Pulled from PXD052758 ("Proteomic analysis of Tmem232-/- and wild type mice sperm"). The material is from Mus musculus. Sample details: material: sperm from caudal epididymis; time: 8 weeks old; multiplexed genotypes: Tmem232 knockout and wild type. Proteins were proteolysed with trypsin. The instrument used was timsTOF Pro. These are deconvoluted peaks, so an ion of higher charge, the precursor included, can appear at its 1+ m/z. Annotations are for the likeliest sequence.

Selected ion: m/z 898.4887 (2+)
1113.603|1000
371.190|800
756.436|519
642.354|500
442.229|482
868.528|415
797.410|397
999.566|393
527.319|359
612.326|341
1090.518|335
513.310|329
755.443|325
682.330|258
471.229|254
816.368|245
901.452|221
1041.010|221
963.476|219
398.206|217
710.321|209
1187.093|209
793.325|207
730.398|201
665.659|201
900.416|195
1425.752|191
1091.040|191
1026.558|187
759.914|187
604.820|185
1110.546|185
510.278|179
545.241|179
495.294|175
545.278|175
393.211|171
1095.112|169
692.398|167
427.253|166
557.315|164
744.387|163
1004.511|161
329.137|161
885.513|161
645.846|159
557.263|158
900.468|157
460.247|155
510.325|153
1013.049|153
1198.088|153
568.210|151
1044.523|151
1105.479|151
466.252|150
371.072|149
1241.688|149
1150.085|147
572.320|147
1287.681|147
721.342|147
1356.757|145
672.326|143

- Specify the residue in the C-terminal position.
  R, arginine.

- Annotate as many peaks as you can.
  * 513.310 = y4
* 642.354 = y5
* 755.443 = y6
* 868.528 = y7
* 999.566 = y8
* 1113.603 = y9
* 557.315 = y9^2
* 1241.688 = y10
* 371.190 = b3
* 442.229 = b4
* 797.410 = b7
* 612.326 = y10-18^2

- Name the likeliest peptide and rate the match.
  LQEALQNMLLELQPR 0.99

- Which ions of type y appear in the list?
  y4, y5, y6, y7, y8, y9 and y10.

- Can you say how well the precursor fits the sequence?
  The theoretical m/z is 898.4904, which gives an error of -1.9 ppm.